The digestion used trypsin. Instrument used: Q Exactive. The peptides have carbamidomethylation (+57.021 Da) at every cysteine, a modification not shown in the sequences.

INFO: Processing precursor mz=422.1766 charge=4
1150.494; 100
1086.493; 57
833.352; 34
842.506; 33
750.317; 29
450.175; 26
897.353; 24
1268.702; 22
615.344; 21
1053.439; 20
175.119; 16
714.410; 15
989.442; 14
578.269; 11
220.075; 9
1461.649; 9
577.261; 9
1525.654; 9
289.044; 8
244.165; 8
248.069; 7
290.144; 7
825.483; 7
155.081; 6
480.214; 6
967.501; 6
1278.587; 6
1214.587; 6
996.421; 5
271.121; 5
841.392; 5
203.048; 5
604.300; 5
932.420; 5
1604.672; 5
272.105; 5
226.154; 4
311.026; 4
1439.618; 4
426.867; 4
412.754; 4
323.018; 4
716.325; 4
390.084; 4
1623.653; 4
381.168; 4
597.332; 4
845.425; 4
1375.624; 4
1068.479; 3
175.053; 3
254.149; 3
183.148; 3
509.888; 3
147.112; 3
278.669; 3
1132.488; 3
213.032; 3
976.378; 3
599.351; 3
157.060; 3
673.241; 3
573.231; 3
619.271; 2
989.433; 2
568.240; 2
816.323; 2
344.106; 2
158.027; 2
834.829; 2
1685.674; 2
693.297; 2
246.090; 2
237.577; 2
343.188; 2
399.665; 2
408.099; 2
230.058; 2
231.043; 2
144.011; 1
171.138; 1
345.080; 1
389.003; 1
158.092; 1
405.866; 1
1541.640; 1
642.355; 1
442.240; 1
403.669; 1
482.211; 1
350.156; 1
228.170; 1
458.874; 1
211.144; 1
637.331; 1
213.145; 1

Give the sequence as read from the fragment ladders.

In neutral form, the 4+ precursor at m/z 422.1766 has a mass of 1684.677 Da.

y series, read from the C-terminus, beginning at water plus a proton (19.018):
y1 175.119: +156.101 = R
y2 290.144: +115.025 = D
y3 450.175: +160.031 = C(+57.02)
y4 578.269: +128.094 = K
y5 693.297: +115.028 = D
y6 750.317: +57.020 = G
y7 897.353: +147.036 = M(+15.99)
y8 996.421: +99.068 = V
y9 1053.439: +57.018 = G
y10 1150.494: +97.055 = P
y11 1278.587: +128.093 = K
y13 1525.654: +247.067 = tentatively C(+57.02) + S, order unknown
Spacing between the final y ion and MH+: 160.03 = C(+57.02)

The b series goes from the N-terminus, and its starting value is a proton (1.007):
b2 248.069: +247.062 = tentatively C(+57.02) + S, order unknown
b3 408.099: +160.030 = C(+57.02)

The complement of y 1525.654 lies 87.03 from b 248.069: S

The matched peptide reads CSCKPGVM[+15.9949]GDKCDR and has a calculated mass of 1684.679 Da.

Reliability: almost certain
Assigned peaks: 175.119 (y1 +R) | 290.144 (y2 +D) | 450.175 (y3 +C) | 578.269 (y4 +K) | 693.297 (y5 +D) | 750.317 (y6 +G) | 897.353 (y7 +M[+15.9949]) | 996.421 (y8 +V) | 1053.439 (y9 +G) | 1150.494 (y10 +P) | 1278.587 (y11 +K) | 426.867 (y11(3+)) | 480.214 (y12(3+) +C) | 1525.654 (y13 +S) | 248.069 (b2 +CS) | 408.099 (b3 +C) | 158.092 (y1-NH3) | 833.352 (y7-CH4SO) | 932.420 (y8-CH4SO) | 989.442 (y9-CH4SO) | 1086.493 (y10-CH4SO) | 1132.488 (y10-H2O) | 1214.587 (y11-CH4SO) | 1461.649 (y13-CH4SO) | 230.058 (b2-H2O) | 390.084 (b3-H2O) | 673.241 (b6-NH3) | 220.075 (a2) | 1685.674 (precursor) | 155.081 (internal PG) | 226.154 (internal KP) | 254.149 (internal PGV) | 573.231 (internal PGVM[+15.9949]GD)